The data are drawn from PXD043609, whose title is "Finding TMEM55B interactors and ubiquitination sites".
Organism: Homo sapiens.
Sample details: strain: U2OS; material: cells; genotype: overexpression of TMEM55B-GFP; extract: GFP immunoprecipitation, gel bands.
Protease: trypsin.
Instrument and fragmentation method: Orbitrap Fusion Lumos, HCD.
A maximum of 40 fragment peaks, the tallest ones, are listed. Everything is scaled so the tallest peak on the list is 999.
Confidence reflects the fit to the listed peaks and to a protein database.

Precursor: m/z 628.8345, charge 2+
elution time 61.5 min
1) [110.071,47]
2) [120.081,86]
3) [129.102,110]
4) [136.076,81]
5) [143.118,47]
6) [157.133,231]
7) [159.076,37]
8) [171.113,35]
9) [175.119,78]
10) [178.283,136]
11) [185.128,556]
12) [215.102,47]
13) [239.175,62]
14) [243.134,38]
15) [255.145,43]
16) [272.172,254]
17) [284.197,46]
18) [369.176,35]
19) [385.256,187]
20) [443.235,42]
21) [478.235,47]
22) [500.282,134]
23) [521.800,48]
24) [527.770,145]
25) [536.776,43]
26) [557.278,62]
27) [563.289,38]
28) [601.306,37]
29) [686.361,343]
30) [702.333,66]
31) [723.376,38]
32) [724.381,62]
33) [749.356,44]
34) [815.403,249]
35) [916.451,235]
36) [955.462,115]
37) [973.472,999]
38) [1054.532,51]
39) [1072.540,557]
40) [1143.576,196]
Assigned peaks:
175.119  y1
272.172  y2
385.256  y3
500.282  y4
686.361  y5
815.403  y6
916.451  y7
973.472  y8
1072.540  y9
536.776  y9^2
1143.576  y10
185.128  b2
284.197  b3
255.145  y2-17
955.462  y8-18
478.235  y8-18^2
1054.532  y9-18
527.770  y9-18^2
563.289  y10-18^2
157.133  a2
143.118  AV-28 internal
159.076  GT internal
171.113  AV internal
Interpretation: IAVGTEWDIPR - confident, 99%
Modifications: none
Formula: C57H89N15O17
Backbone bonds with an ion: 10 of 10
Protein match: Folliculin-interacting protein 1 (FNIP1, Q8TF40)
Residues: 925-935
Protein's organism: Homo sapiens
Order not fixed by the main ion series: none